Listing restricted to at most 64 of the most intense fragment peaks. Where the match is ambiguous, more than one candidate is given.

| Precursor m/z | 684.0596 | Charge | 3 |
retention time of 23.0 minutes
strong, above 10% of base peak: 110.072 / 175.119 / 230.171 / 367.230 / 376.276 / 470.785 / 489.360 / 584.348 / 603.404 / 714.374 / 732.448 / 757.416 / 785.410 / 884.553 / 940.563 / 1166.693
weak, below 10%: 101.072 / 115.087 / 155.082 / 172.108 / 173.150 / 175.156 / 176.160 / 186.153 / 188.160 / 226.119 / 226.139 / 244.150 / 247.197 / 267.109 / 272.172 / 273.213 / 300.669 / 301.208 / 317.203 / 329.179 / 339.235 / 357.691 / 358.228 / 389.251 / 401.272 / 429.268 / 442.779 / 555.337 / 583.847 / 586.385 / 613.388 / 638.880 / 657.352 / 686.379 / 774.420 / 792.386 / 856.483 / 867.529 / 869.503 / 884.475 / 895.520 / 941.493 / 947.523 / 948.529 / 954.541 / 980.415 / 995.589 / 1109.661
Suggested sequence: [TMT6plex]-AGAGGGGGAVGPQPSAK[TMT6plex]PR - 99%
Modified residues: a TMT 6/10/11-plex tag on the N-terminus and a TMT 6/10/11-plex tag on K17
Calculated monoisotopic mass: 2049.1485 Da
Mass error: +4.1 ppm
Share of listed intensity explained: 53%
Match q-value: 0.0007
Protein match: Centromere protein V (Cenpv, Q9CXS4)
Position in protein: 40-58
What each peak is: imm Q 101.072; y1 175.119; whole tag 230.171; y2 272.172; a1 273.213; b1 301.208; b2 358.228; a3 401.272; b3 429.268; y6^2+ 442.779; y8^2+ 555.337; y9^2+ 583.847; int PSAK[TMT6plex] 613.388; b7 657.352; a8 686.379; b8 714.374; a9 757.416; b9 785.410; a10 856.483; y6-NH3 867.529; b10 884.475; y6 884.553; b11 941.493; y7-NH3 995.589; y8 1109.661; y9 1166.693

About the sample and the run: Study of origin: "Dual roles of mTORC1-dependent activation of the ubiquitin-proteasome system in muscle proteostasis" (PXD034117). Source species: Mus musculus. Conditions of this sample: material: skeletal muscle. Proteolysis: trypsin. Run on Q Exactive HF.